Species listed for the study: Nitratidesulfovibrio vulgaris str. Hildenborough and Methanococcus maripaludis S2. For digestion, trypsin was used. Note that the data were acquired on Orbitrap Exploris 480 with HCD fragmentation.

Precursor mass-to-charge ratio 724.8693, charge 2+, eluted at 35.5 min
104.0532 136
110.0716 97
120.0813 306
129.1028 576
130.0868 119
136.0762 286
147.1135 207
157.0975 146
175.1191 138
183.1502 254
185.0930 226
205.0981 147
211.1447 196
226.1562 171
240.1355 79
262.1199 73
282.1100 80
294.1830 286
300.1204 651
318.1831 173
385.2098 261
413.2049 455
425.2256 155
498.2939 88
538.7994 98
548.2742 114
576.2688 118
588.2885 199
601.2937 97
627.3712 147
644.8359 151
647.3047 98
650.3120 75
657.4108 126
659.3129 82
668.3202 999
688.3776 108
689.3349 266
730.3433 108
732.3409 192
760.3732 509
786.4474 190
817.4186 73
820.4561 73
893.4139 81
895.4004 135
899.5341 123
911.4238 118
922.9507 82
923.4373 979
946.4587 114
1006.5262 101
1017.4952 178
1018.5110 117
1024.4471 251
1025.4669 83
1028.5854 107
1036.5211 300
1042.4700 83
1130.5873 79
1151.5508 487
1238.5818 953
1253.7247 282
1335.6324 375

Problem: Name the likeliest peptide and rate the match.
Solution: IPSDIYATYMFK
Assignment confidence: probable, 90%
Competing matches: nothing close

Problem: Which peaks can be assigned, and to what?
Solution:
ion	m/z
Imm-M	104.0532
Imm-F	120.0813
y1-H2O	129.1028
y1-NH3	130.0868
Imm-Y	136.0762
y1	147.1135
int(PS-CO)	157.0975
a2	183.1502
int(PS)	185.0930
b2	211.1447
int(PSD-H2O)	282.1100
y2	294.1830
int(PSD)	300.1204
a4	385.2098
b4	413.2049
y3	425.2256
int(PSDIY)	576.2688
y4	588.2885
int(PSDIYA)	647.3047
y11-H2O(2+)	659.3129
y11(2+)	668.3202
y5	689.3349
y7	923.4373
y8-H2O	1018.5110
y8	1036.5211
y9	1151.5508
y10	1238.5818
y11	1335.6324
Likely interfering peptide: TDRDIMYEKFNMVPKELEQQIIR, 4+, precursor 724.88. Ions: y1 175.1191, b5 601.2937, y5 657.4108, b6 732.3409, y6 786.4474, b7 895.4004, y7 899.5341, b8 1024.4471, y10 1253.7247